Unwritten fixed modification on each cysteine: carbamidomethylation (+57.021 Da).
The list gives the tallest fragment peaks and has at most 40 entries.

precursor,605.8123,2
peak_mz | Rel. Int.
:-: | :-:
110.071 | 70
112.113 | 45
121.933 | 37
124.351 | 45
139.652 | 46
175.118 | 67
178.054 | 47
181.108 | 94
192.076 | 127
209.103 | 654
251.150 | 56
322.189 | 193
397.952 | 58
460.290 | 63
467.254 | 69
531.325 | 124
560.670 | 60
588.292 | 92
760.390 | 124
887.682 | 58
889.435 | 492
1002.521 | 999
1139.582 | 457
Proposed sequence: AHLENDAIATR - almost certain, 99%
Modifications: none
Molecular formula: C50H83N17O18
Cleavages seen: 7 of 10
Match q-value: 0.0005
Observed mass: 1209.610 Da
Order not fixed by the main ion series: N5-D6, I8-T10
Ions assigned: 110.071 [H immonium], 175.118 [y1], 181.108 [a2], 209.103 [b2], 251.150 [HL internal], 322.189 [b3], 460.290 [y4], 531.325 [y5], 760.390 [y7], 889.435 [y8], 1002.521 [y9], 1139.582 [y10]

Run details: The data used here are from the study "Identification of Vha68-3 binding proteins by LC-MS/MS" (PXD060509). The sample was obtained from Drosophila melanogaster. Conditions of this sample: strain: S2 cell line; material: cells; extract: anti-HA immunoprecipitate, in-gel digest. Enzyme: trypsin. For these measurements the instrument was Orbitrap Fusion Lumos. Fragments with a clear isotope pattern were recalculated as singly charged ions.